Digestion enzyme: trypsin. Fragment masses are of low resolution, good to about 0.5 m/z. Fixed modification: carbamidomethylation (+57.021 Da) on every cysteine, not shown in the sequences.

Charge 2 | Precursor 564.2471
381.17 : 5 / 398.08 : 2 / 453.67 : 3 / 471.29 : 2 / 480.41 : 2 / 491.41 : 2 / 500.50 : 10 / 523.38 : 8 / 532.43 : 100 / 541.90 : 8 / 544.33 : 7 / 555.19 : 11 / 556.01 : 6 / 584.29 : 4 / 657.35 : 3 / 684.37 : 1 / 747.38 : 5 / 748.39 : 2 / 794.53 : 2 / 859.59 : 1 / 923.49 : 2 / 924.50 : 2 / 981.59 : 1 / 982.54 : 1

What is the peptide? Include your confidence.
GM(+15.99)EHLYSM(+15.99)K (near certain, 99%)

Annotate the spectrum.
381.17 = y3, 471.29 = b4, 544.33 = y4, 555.19 = parent-18^2+, 584.29 = b5, 657.35 = y5, 747.38 = b6, 748.39 = b6 M+1, 794.53 = y6

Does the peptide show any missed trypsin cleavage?
None were missed.

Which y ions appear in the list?
y3, y4, y5 and y6.

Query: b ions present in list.
b4, b5 and b6.

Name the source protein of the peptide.
Estrogen receptor (ESR1, P03372), residues 521 to 529.